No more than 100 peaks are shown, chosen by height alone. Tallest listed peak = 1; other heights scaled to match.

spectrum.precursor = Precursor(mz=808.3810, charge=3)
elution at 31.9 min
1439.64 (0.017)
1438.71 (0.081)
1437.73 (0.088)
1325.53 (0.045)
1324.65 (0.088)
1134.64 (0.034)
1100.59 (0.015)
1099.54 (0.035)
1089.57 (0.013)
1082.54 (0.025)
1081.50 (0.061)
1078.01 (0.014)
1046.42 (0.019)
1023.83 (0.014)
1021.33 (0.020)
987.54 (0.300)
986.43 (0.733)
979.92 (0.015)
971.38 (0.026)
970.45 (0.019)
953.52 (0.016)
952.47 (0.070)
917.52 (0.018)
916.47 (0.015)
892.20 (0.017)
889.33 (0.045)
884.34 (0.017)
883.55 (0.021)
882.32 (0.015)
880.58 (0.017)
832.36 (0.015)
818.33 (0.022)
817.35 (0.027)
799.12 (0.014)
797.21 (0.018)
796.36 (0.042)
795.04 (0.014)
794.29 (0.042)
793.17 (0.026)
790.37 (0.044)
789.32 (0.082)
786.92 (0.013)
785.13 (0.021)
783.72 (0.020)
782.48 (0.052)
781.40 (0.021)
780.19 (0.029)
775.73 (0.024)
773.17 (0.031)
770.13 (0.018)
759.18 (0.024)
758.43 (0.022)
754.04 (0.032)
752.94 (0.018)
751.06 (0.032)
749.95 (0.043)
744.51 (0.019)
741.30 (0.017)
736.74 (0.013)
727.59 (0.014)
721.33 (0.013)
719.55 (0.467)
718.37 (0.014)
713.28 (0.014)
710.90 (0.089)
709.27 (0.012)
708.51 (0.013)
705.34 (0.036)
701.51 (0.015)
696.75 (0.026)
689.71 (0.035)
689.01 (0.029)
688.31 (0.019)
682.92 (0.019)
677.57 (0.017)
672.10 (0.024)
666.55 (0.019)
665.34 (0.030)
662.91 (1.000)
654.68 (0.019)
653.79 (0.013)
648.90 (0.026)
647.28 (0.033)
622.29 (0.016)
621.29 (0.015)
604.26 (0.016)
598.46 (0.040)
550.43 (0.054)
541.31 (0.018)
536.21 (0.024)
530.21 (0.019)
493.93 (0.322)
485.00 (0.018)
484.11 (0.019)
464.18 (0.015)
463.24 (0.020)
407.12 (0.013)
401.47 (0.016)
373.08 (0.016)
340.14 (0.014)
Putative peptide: (tmt)-SGNSDVYENEIPGGQYTNLH - 99%
Mods: a TMT 6/10/11-plex tag on the N-terminus | Formula: C101[13C]4H156N27[15N]O38 | Calculated mass: 2422.1240 Da | Error: -1.2 ppm | Bond coverage: 9 of 19 | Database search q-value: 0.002 | Species: Homo sapiens | Neutral mass: 2422.121 Da
Fragment matches: 662.91 [b10++] | 986.43 [y9] | 719.55 [b11++] | 493.93 [y9++] | 987.54 [y9 13C] | 1324.65 [b10 or y12-H2O] | 1437.73 [b11] | 789.32 [b6] | 1438.71 [b11 13C] | 952.47 [b7] | 1081.50 [b8] | 550.43 [y10++] | 889.33 [y8] | 790.37 [b6 13C] | 796.36 [b13++] | 1099.54 [y10] | 1134.64 [b19++] | 647.28 [y5] | 758.43 [y6-NH3] | 953.52 [b7 13C] | 1100.59 [y10 13C]

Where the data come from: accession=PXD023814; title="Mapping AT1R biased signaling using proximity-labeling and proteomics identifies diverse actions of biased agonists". The biological source of the sample is Homo sapiens. Sample details: material: cells (streptavidin-enriched proximity-labeled proteins); genotype: doxycycline-inducible AT1R-APEX overexpression; extract: biotin-streptavidin enrichment; method: TMT multiplexed labeling, Orbitrap. Proteins were subjected to digestion with trypsin. Fragmented using CID. The fragment scans are low resolution (about ±0.5 m/z).